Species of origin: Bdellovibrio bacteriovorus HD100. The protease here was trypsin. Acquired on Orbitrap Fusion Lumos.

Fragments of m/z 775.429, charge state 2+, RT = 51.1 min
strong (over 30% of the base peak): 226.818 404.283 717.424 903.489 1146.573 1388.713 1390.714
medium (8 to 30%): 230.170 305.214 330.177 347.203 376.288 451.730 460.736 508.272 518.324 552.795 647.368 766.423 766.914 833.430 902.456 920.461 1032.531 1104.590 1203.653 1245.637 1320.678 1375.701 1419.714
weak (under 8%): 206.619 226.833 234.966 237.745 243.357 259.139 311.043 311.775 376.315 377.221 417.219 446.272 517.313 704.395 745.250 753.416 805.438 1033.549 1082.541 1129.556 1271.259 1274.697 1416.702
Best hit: [TMTpro]-VNEGESLAVATR, 70% / [TMTpro]-VNEGESIAVATR, 30%
Peak assignments, taking the likeliest candidate:
- y2-NH3+, 259.14
- cleaved tag, 305.21
- y3-NH3+, 330.18
- y3+, 347.20
- a1+, 376.29
- b1+, 404.28
- y4+, 446.27
- y5+, 517.31
- b2+, 518.32
- b3+, 647.37
- b4+, 704.40
- y7+, 717.42
- p-H2O++, 766.42
- p-NH3++, 766.91
- a5+, 805.44
- b5+, 833.43
- b6-H2O+, 902.46
- y9+, 903.49
- b6+, 920.46
- y10+, 1032.53
- b7+, 1033.55
- b8+, 1104.59
- y11-NH3+, 1129.56
- y11+, 1146.57
- b9+, 1203.65
- b10+, 1274.70